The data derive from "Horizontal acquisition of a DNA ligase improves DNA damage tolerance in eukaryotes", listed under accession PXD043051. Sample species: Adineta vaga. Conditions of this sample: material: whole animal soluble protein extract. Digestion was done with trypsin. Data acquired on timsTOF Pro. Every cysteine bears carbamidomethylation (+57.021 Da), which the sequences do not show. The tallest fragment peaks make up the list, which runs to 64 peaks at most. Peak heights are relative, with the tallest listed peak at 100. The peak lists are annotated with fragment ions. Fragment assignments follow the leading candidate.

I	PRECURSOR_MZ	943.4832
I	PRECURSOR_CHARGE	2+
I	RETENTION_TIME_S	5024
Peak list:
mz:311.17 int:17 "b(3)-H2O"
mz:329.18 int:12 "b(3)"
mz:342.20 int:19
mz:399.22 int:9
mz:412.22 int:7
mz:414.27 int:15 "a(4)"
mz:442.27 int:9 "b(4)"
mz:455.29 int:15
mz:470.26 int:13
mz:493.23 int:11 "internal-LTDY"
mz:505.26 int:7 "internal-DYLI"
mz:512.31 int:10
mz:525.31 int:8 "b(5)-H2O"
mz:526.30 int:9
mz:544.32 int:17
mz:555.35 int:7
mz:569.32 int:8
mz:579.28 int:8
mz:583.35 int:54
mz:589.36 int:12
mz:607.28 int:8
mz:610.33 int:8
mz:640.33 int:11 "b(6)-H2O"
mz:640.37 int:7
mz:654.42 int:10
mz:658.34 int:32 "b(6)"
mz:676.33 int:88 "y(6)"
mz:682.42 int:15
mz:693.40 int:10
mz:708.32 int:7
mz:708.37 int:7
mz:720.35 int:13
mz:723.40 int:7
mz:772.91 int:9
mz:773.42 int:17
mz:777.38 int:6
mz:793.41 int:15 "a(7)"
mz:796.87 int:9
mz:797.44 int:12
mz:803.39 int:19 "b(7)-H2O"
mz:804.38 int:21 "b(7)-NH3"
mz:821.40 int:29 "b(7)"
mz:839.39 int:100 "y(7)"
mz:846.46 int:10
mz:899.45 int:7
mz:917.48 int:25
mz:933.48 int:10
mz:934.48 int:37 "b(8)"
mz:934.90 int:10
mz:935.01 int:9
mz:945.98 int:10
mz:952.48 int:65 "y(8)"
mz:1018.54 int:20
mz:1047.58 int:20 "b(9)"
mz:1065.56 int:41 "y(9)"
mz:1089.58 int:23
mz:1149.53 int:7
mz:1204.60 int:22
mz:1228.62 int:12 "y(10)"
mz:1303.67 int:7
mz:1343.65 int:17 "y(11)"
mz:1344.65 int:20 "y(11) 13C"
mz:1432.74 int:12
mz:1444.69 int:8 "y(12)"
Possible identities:
#1 LTNLTDYLIYSDDLAR - firm
PTMs: none
Precursor mass error: +2.6 ppm
Bonds covered: 8 of 15
Precursor neutral mass: 1884.952 Da